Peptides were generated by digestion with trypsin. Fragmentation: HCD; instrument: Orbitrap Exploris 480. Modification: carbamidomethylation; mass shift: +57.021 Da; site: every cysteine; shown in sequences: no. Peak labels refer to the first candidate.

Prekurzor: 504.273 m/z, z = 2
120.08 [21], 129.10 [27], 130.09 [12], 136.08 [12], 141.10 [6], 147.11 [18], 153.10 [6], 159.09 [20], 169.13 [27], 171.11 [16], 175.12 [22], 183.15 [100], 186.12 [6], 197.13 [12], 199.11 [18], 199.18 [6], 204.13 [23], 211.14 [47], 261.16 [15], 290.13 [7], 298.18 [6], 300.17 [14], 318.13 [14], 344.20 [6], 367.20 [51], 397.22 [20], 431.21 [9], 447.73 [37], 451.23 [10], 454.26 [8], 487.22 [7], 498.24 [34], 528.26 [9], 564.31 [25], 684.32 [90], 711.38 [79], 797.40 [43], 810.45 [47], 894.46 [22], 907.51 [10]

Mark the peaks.
a2 183.15, y5 684.32, y3 367.20, b2 211.14, y6 797.40, y7++ 447.73, y4 498.24, y1-H2O 129.10, y2 204.13, y7 894.46, int. PIW 397.22, immonium W 159.09, y1 147.11, int. WM 318.13, int. IW 300.17, immonium Y 136.08, y1-NH3 130.09, int. IWM 431.21, int. WM-CO 290.13, y2-H2O 186.12

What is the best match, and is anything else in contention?
1. LPIWMYGK: 0.99

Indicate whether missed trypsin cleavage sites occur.
None present.

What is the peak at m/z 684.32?
The peak at m/z 684.32 is y5: the last 5 residues (WMYGK), charge 1+.

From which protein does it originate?
Yellow-f (A0A0S1NHV8), residues 372 to 379; the same sequence is also encoded elsewhere (other genes: 6).